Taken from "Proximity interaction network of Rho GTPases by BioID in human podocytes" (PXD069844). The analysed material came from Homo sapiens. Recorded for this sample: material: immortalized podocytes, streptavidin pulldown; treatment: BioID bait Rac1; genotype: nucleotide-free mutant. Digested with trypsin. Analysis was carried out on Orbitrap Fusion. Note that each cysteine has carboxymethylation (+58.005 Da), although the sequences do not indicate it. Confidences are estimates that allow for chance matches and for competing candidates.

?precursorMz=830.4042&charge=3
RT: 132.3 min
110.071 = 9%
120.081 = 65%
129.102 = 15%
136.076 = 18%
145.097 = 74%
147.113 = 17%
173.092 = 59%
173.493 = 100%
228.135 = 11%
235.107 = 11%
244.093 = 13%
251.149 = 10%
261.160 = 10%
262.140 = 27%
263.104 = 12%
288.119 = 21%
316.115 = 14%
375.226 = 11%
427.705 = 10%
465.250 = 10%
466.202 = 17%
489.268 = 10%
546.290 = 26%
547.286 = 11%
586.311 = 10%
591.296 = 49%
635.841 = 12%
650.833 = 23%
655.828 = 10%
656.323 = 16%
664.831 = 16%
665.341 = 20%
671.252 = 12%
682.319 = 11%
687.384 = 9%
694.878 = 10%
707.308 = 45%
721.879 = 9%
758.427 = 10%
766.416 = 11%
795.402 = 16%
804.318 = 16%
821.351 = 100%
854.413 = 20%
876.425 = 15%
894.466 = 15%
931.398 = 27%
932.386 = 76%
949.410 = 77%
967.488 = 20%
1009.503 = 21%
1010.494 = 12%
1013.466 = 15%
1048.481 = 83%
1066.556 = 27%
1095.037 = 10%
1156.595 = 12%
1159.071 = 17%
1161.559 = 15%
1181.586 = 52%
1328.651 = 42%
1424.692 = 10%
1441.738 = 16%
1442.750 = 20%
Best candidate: TADQTSLHLVDFLVQNCGNLDK
Posterior probability: 99%
PTMs: only the fixed ones
Molecular formula: C106H169N29O38S
Mass error: +0.1 ppm
Protein match: Arf-GAP with SH3 domain, ANK repeat and PH domain-containing protein 1 (ASAP1, Q9ULH1)
Position in protein: 611-632
Residues the ladder does not order: T1-A2, Q4-H8
What each peak is: 821.35 = y7; 1048.48 = y9; 949.41 = y8; 932.39 = y8-17; 145.10 = a2; 120.08 = imm F; 173.09 = b2; 1181.59 = b11; 591.30 = b11^2+; 707.31 = y6; 1328.65 = b12; 931.40 = y8-18; 262.14 = y2; 1066.56 = b10; 546.29 = y5; 288.12 = b3; 854.41 = b8; 1442.75 = b13 isotope; 967.49 = b9; 147.11 = y1; 1159.07 = y20^2+; 466.20 = y8-18^2+; 656.32 = b12-17^2+; 664.83 = b12^2+; 1441.74 = b13; 804.32 = y7-17; 1161.56 = y10; 129.10 = y1-18; 244.09 = DQ internal; 263.10 = DF internal; 375.23 = y3; 228.14 = VQ internal; 235.11 = DF-28 internal; 261.16 = FL internal; 427.71 = b8^2+; 251.15 = LH internal; 489.27 = y4; 655.83 = b12-18^2+; 465.25 = HLVD internal; 110.07 = imm H